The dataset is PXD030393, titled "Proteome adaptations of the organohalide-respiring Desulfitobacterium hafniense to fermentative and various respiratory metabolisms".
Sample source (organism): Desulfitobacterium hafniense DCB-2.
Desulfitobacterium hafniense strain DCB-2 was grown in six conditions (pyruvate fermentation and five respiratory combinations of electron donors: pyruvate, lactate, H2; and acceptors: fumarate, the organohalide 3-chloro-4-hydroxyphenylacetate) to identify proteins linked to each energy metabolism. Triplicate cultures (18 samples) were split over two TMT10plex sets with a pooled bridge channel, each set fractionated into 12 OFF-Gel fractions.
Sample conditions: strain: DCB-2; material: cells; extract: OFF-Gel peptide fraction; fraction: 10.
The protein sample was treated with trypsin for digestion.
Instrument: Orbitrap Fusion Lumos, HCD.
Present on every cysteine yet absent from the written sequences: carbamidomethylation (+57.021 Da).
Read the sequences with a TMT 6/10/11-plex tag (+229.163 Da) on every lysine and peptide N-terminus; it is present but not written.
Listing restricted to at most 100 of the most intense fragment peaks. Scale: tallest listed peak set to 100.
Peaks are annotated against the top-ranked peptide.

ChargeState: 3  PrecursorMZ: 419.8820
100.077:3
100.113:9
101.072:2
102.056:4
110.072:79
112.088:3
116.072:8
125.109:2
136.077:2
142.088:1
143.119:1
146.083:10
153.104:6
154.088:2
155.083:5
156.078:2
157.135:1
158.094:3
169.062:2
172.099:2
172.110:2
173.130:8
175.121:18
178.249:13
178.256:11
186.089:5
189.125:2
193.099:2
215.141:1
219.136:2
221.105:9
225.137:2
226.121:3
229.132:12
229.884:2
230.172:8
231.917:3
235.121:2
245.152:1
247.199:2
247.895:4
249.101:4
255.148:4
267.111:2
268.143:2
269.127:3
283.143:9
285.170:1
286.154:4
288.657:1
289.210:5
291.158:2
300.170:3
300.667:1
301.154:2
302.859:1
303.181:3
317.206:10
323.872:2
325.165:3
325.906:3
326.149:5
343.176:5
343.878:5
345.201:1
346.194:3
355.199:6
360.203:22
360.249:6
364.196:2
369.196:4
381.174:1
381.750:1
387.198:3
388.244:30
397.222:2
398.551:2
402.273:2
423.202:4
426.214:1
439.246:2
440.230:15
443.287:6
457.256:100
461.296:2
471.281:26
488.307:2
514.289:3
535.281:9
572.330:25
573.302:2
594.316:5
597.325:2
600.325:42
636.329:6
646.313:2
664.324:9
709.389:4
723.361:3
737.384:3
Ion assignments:
mz,ion
175.121,y1
303.181,y2
360.203,y3
457.256,y4
229.132,y4²⁺
594.316,y5
723.361,y6
317.206,b1
388.244,b2
535.281,b3
664.324,b4
158.094,y1-NH3
285.170,y2-H2O
286.154,y2-NH3
343.176,y3-NH3
439.246,y4-H2O
440.230,y4-NH3
471.281,b3-CH4SO
600.325,b4-CH4SO
646.313,b4-H2O
737.384,b5-CH4SO
289.210,a1
360.249,a2
636.329,a4
398.551,p-CH4SO³⁺
155.083,int(PG)
186.089,int(GQ)
235.121,int(HP)
249.101,int(EH-H2O)
267.111,int(EH)
283.143,int(PGQ)
101.072,immonium Q
102.056,immonium E
110.072,immonium H
112.088,immonium R-NH3
230.172,whole tag
Assignment: SAM[Oxidation]EHPGQR
Certainty: confident, 99%
Runners-up: n/a
PTMs: oxidation on M3 | Theoretical neutral mass: 1256.6135 Da | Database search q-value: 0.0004 | From protein: DNA topoisomerase 3 (topB, B8FZ29) | Position in protein: 488-496 | Protein's organism: Desulfitobacterium hafniense | Neutral mass: 1256.624 Da | Termini: one end was not made by the enzyme